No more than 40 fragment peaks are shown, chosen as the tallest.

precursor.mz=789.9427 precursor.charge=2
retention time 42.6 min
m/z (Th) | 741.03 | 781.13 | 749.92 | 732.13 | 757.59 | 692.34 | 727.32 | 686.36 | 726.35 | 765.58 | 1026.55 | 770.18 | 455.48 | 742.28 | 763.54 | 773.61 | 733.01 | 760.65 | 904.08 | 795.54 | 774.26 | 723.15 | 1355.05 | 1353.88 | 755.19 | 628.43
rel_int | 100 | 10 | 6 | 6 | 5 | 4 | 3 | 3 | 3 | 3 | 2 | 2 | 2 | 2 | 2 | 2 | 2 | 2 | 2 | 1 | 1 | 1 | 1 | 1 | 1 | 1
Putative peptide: [TMT6plex]-VGS[Phospho]PRSPVNK[TMT6plex] (0.80); else [TMT6plex]-VGSPRS[Phospho]PVNK[TMT6plex] (0.10)
The fragments leave the site open.
Source protein: Astrotactin-1 (Astn1, Q61137) | Species: Mus musculus | Neutral mass: 1577.871 Da
Fragment ions for the first candidate:
mz,ion
686.36,y4
1026.55,y7
455.48,b3-H3PO4
795.54,b6-H3PO4
741.03,prec-H3PO4++
781.13,prec-H2O++

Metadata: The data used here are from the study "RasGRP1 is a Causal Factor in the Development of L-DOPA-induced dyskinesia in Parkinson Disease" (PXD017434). The biological material was derived from Mus musculus. Recorded for this sample: material: striatum; treatment: L-DOPA; extract: phosphopeptide enrichment (Fe-NTA). For digestion, trypsin was used. Fragment spectra were generated by CID and measured on Orbitrap Fusion. Fragments were measured at unit resolution, so match them within 0.5 m/z.